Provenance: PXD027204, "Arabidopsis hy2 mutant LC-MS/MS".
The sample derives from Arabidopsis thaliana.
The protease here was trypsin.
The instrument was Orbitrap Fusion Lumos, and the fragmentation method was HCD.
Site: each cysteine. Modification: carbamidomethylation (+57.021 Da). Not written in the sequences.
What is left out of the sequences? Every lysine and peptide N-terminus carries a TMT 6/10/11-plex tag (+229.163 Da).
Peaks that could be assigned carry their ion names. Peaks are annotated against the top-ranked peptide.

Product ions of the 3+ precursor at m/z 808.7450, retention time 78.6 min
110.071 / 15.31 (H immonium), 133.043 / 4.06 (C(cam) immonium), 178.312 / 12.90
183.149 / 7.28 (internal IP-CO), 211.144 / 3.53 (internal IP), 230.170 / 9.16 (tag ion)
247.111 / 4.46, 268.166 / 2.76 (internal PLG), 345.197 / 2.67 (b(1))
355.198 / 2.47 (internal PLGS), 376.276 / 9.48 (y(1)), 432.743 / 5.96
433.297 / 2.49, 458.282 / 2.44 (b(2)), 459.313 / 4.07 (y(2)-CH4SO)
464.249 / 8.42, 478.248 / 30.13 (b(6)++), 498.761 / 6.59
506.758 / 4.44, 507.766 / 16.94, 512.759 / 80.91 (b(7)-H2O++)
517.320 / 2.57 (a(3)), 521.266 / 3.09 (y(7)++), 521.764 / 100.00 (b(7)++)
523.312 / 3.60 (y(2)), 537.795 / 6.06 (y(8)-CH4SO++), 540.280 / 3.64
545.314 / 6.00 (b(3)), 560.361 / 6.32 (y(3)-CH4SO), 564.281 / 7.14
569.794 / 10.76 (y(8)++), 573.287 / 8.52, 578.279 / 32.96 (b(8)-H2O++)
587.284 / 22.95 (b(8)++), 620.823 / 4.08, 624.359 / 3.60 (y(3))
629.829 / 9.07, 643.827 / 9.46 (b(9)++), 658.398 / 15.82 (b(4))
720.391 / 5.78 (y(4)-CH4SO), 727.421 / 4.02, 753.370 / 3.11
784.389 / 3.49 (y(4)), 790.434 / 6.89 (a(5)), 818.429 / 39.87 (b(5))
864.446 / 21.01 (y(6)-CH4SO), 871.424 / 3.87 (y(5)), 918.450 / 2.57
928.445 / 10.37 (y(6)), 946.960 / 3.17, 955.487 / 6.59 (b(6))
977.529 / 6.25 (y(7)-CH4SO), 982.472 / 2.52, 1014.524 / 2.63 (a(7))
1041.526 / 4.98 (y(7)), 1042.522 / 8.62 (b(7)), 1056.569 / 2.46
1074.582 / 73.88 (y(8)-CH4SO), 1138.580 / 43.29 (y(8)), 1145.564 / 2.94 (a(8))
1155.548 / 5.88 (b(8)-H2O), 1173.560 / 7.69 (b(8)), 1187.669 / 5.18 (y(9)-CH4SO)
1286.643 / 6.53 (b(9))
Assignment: DLSLCHSMIPLGSCTM(ox)K
Probability correct: 0.99
Other candidates: -
Formula: C96[13C]8H176N24[15N]2O31S4
Calculated mass: 2423.2087 Da
Matched intensity: 85%
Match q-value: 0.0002
Measured neutral mass: 2423.213 Da